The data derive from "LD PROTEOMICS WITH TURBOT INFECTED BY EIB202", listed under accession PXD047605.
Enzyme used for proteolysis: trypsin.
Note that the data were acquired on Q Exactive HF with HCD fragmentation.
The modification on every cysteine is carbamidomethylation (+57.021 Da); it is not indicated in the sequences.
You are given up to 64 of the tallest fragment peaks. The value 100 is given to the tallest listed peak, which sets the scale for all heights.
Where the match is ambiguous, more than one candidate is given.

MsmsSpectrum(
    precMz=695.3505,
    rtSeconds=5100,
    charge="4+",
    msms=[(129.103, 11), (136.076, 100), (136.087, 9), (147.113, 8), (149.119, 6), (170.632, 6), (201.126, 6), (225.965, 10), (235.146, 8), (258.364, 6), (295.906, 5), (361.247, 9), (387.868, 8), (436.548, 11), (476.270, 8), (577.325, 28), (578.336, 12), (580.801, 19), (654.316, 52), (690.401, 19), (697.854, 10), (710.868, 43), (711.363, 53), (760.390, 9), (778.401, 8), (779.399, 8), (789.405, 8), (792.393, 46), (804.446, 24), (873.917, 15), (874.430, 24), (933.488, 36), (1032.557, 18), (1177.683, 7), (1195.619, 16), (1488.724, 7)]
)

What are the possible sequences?
1. KFDFIHMIQM[Oxidation]LYYVENLTDTIK (fairly high, 95%)

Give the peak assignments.
129.103 -> y1-H2O, 136.076 -> imm(Y), 147.113 -> y1, 361.247 -> y3, 436.548 -> b10 3+, 476.270 -> y4, 577.325 -> y5, 580.801 -> b9 2+, 654.316 -> b10 2+, 690.401 -> y6, 710.868 -> b11 2+, 711.363 -> b11 2+ M+1, 792.393 -> b12 2+, 804.446 -> y7, 873.917 -> b13 2+, 933.488 -> y8, 1032.557 -> y9, 1195.619 -> y10

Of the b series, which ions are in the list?
b9, b10, b11, b12 and b13.

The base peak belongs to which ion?
It is imm(Y) at m/z 136.076: the immonium ion of tyrosine.

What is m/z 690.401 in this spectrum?
What appears at m/z 690.401 is y6, namely the last 6 residues (LTDTIK), charge 1+.